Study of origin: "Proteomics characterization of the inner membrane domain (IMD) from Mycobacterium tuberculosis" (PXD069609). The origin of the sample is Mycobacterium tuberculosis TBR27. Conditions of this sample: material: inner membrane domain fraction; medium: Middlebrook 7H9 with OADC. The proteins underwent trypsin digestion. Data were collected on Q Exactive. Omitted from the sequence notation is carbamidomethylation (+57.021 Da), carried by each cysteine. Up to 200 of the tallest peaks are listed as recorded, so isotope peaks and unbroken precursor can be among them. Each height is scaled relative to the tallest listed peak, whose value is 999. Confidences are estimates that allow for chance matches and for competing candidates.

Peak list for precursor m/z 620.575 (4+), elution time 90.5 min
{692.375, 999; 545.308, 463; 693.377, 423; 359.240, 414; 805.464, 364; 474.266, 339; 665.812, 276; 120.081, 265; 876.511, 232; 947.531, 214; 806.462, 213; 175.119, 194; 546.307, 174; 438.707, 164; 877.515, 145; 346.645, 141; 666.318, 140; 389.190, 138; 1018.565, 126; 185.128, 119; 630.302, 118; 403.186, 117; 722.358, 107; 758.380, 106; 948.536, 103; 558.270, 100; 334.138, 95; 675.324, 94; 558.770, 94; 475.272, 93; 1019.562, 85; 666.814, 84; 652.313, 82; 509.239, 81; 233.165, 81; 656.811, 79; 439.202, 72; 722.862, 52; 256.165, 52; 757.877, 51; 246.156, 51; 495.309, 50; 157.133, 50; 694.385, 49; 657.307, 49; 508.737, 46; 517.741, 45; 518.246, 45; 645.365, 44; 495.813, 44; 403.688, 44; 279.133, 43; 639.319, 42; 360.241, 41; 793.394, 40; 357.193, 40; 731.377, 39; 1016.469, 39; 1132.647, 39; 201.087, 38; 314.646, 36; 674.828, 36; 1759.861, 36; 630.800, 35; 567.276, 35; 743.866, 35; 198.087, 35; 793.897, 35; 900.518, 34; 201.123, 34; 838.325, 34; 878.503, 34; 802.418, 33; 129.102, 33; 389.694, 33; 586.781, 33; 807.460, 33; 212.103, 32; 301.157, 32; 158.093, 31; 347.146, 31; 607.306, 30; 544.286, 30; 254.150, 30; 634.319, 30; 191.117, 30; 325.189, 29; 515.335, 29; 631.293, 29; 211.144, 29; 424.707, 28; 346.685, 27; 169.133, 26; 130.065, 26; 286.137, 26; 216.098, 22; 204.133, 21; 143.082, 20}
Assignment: GSRPM[Oxidation]M[Oxidation]IAGTVGSALAAALFADIAR
Certainty: 0.99
Calculated monoisotopic mass: 2478.2723 Da
Bonds covered: 18 of 24
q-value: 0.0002
Order taken from the database: G1-R3, P4-M6, G9-T10, S13-A14
Peak assignments: 120.081 immonium F; 143.082 int AA; 157.133 int IA-28; 158.093 y1-17; 175.119 y1; 185.128 int IA; 198.087 int GSA-18; 201.123 int TV; 216.098 int GSA; 246.156 y2; 256.165 int ALA; 301.157 b3; 334.138 int FAD; 346.645 b6(2+); 346.685 y6(2+); 347.146 b6(2+) 13C; 359.240 y3; 360.241 y3 13C; 389.190 int M[Oxidation]IAG; 403.186 b7(2+); 403.688 b7(2+) 13C; 438.707 b8(2+); 439.202 b8(2+) 13C; 474.266 y4; 475.272 y4 13C; 508.737 b10-18(2+); 509.239 b10-17(2+); 517.741 b10(2+); 518.246 b10(2+) 13C; 545.308 y5; 546.307 y5 13C; 558.270 b11-18(2+); 558.770 b11-18(2+) 13C; 567.276 b11(2+); 586.781 b12-18(2+); 630.302 b13-18(2+); 630.800 b13-18(2+) 13C; 631.293 b13-18(2+) 13C2; 645.365 y13(2+); 665.812 b14-18(2+); 666.318 b14-18(2+) 13C; 666.814 b14-18(2+) 13C2; 674.828 b14(2+); 692.375 y6; 693.377 y6 13C; 694.385 y6 13C2; 722.358 b15-18(2+); 722.862 b15-18(2+) 13C; 731.377 b15(2+); 757.877 b16-18(2+); 758.380 b16-17(2+); 793.394 b17-18(2+); 793.897 b17-18(2+) 13C; 802.418 b17(2+); 805.464 y7; 806.462 y7 13C; 807.460 y7 13C2; 876.511 y8; 877.515 y8 13C; 947.531 y9; 948.536 y9 13C; 1016.469 b10-18; 1018.565 y10; 1019.562 y10 13C